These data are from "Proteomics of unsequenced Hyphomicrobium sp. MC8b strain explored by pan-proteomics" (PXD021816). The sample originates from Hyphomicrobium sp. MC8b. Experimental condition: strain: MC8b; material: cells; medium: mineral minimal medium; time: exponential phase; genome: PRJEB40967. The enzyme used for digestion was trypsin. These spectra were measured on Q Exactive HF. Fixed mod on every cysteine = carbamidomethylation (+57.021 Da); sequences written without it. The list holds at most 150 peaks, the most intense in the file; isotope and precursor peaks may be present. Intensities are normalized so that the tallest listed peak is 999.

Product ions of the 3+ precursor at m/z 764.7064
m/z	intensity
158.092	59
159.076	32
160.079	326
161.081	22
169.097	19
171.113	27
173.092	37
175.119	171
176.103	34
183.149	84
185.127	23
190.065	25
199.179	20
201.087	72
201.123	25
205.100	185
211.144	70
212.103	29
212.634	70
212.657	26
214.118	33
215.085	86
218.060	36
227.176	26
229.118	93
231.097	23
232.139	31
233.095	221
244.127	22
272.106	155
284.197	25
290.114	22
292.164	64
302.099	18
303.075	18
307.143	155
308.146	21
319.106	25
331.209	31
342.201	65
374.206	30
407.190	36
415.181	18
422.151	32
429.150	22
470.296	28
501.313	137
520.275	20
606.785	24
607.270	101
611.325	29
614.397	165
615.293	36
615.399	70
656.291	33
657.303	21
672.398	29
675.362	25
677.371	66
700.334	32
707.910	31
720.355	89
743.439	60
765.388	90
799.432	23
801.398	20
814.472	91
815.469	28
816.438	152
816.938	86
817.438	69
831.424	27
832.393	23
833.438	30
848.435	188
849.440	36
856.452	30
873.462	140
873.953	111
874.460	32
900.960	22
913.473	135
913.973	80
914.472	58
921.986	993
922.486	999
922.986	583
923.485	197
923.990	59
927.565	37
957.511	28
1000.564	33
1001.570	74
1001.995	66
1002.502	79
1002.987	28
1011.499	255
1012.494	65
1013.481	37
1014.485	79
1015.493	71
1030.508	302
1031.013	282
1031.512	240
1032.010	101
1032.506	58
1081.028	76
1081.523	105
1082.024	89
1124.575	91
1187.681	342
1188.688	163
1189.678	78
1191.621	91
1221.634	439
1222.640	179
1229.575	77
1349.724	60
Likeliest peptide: MTGCPNGCARPYLAEIGLVGR
Reliability: 0.99
Monoisotopic mass: 2291.0973 Da
Precursor mass error: +0.0 ppm
Intensity explained: 63%
Bond coverage: 17 of 20
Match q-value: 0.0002
Observed mass: 2291.097 Da
Peak assignments: y1-NH3 (158.092), TG internal (159.076), IG internal (171.113), AE-CO internal (173.092), y1 (175.119), LA internal (185.127), GC-CO internal (190.065), AE internal (201.087), a2 (205.100), PN internal (212.103), b2-H2O (215.085), GC internal (218.060), y2 (232.139), b2 (233.095), b3-H2O (272.106), IGL internal (284.197), b3 (290.114), TGC internal (319.106), y3 (331.209), PYL internal (374.206), y5 (501.313), y6 (614.397), y6 M+1 (615.399), PNGCAR internal (656.291), y12^2 (672.398), y13^2 (707.910), y7 (743.439), y8 (814.472), y8 M+1 (815.469), y15^2 (816.438), y15^2 M+1 (816.938), y15^2 M+2 (817.438), y16^2 (873.462), y17-NH3^2 (913.473), y17-NH3^2 M+1 (913.973), y17-NH3^2 M+2 (914.472), y17^2 (921.986), y17^2 M+1 (922.486), y17^2 M+2 (922.986), y17^2 M+3 (923.485), y9 (927.565), y18^2 (1001.995), y18^2 M+1 (1002.502), y19^2 (1030.508), y19^2 M+1 (1031.013), y19^2 M+2 (1031.512), y19^2 M+3 (1032.010), y20^2 (1081.028), y20^2 M+1 (1081.523), y20^2 M+2 (1082.024), y11 (1187.681), y11 M+1 (1188.688)